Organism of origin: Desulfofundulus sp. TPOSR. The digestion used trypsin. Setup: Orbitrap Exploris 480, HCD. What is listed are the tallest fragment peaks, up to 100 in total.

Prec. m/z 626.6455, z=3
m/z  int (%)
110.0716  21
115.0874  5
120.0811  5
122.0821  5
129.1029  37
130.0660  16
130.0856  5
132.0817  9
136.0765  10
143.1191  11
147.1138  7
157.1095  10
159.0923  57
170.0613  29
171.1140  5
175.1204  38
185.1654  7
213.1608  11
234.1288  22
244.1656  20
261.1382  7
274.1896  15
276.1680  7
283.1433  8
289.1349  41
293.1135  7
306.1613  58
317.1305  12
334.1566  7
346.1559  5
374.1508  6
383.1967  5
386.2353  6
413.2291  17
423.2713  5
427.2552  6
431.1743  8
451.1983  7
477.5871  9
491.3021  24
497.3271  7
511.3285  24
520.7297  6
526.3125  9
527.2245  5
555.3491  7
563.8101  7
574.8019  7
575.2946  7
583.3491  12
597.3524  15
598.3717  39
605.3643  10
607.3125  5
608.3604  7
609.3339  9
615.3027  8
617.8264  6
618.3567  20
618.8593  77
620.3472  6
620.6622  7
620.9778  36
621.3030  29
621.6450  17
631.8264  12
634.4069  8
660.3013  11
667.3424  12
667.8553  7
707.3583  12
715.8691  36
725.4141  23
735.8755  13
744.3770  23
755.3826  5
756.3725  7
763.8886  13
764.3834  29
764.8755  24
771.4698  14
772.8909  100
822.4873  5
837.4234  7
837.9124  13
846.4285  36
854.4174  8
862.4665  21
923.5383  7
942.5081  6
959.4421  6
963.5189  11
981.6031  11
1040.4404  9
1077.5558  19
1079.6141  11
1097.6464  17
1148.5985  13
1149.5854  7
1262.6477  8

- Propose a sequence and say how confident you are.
  WFGGPANANTHQALHTR, confident

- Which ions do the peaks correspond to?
  110.07  immonium H
120.08  immonium F
157.11  y(1)-H2O
159.09  immonium W
175.12  y(1)
276.17  y(2)
283.14  int(PAN)
306.16  a(2)
334.16  b(2)
413.23  y(3)
526.31  y(4)
574.80  y(10)(2+)
597.35  y(5)
620.98  precursor-NH3(3+)
631.83  y(11)(2+)
667.34  y(12)(2+)
707.36  y(13)-NH3(2+)
715.87  y(13)(2+)
725.41  y(6)
735.88  y(14)-NH3(2+)
744.38  y(14)(2+)
763.89  y(15)-H2O(2+)
764.38  y(15)-NH3(2+)
772.89  y(15)(2+)
837.42  y(16)-H2O(2+)
837.91  y(16)-NH3(2+)
846.43  y(16)(2+)
862.47  y(7)
963.52  y(8)
1077.56  y(9)
1148.60  y(10)
1262.65  y(11)

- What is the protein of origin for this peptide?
  NAD(P)-dependent iron-only hydrogenase catalytic subunit (SAMN02745219_02958, A0A1M6KRP4, Desulfofundulus thermosubterraneus), residues 554 to 570.

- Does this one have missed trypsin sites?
  There are none.